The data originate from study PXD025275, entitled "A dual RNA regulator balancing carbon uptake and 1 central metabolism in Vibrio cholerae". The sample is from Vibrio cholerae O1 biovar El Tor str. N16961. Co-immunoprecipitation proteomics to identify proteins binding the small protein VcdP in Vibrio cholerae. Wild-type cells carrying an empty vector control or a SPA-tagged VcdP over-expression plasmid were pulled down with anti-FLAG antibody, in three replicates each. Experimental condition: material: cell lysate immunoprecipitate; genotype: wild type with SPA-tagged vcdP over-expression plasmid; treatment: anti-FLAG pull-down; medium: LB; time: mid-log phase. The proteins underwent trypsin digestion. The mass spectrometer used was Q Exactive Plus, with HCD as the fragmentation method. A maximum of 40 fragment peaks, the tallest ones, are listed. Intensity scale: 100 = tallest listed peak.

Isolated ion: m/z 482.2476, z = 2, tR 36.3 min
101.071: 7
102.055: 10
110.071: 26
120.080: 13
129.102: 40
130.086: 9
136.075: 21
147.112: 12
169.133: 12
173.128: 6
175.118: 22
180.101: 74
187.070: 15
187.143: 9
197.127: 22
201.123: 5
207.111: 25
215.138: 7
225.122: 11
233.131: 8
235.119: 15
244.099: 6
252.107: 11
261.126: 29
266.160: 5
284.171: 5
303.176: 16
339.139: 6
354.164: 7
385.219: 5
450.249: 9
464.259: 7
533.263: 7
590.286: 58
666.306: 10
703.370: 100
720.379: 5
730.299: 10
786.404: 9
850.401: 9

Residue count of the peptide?
Number of residues: 8.

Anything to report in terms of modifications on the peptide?
Yes, it carries oxidation on M2.

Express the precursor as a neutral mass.
M = (m/z − 1.00728) × 2 = 962.481 Da.

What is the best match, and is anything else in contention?
LM(ox)LGTEQR (confident)

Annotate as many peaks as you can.
Q immonium (101.071), E immonium (102.055), y1 (175.118), b2-CH4SO (197.127), a2 (233.131), b2 (261.126), y2 (303.176), prec-CH4SO²⁺ (450.249), y4 (533.263), y5 (590.286), y6 (703.370), y7-CH4SO (786.404), y7 (850.401)